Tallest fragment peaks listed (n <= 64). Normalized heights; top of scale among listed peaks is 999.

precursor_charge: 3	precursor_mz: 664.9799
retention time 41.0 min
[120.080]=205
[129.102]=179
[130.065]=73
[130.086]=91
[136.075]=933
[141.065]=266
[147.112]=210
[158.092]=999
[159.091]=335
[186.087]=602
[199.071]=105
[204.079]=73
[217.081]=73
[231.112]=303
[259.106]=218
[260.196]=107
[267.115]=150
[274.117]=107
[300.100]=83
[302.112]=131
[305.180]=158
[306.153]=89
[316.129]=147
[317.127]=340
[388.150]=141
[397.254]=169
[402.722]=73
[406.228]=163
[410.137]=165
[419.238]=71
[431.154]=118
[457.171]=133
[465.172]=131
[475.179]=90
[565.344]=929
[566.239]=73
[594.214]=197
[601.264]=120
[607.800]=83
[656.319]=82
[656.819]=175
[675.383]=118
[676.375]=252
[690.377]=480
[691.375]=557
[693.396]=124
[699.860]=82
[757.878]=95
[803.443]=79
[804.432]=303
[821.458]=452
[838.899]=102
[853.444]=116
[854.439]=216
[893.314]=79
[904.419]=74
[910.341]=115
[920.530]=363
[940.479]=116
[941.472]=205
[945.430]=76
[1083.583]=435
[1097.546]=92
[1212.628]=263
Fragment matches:
| m/z | ion |
|---|---|
| 147.112 | y(1)+ |
| 260.196 | y(2)+ |
| 397.254 | y(3)+ |
| 565.344 | y(5)+ |
| 693.396 | y(6)+ |
| 821.458 | y(7)+ |
| 920.530 | y(8)+ |
| 1083.583 | y(9)+ |
| 1212.628 | y(10)+ |
| 699.860 | y(11)++ |
| 838.899 | y(13)++ |
| 904.419 | y(14)++ |
| 186.087 | b(2)+ |
| 317.127 | b(3)+ |
| 910.341 | b(7)+ |
| 129.102 | y(1)-H2O+ |
| 130.086 | y(1)-NH3+ |
| 676.375 | y(6)-NH3+ |
| 804.432 | y(7)-NH3+ |
| 402.722 | y(7)-NH3++ |
| 300.100 | b(3)-NH3+ |
| 893.314 | b(7)-NH3+ |
| 158.092 | a(2)+ |
| 274.117 | int(DW-CO) |
| 302.112 | int(DW) |
| 306.153 | int(PAH) |
| 316.129 | int(WE) |
| 410.137 | int(MYD) |
| 419.238 | int(PAHI) |
| 431.154 | int(DWE) |
| 465.172 | int(YDW) |
| 594.214 | int(YDWE) |
| 136.075 | immonium Y |
| 159.091 | immonium W |
Shortlist:
1) NAMYDWEYVQQPAHIK (0.99)
Modifications: none | Error: -1.1 ppm | Matched intensity: 65% | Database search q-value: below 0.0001 | From protein: Ubiquitin carboxyl-terminal hydrolase 47 (CELE_T05H10.1, Q22240) | Location: 114-129 | Protein's organism: Caenorhabditis elegans

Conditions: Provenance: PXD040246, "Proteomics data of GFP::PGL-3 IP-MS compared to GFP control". The sample material stems from Caenorhabditis elegans. Experimental condition: material: embryos; treatment: heat stress (26 °C); extract: GFP-Trap immunoprecipitation. Proteins were proteolysed with trypsin. For these measurements the instrument was Orbitrap Exploris 480 and fragmentation was done by HCD.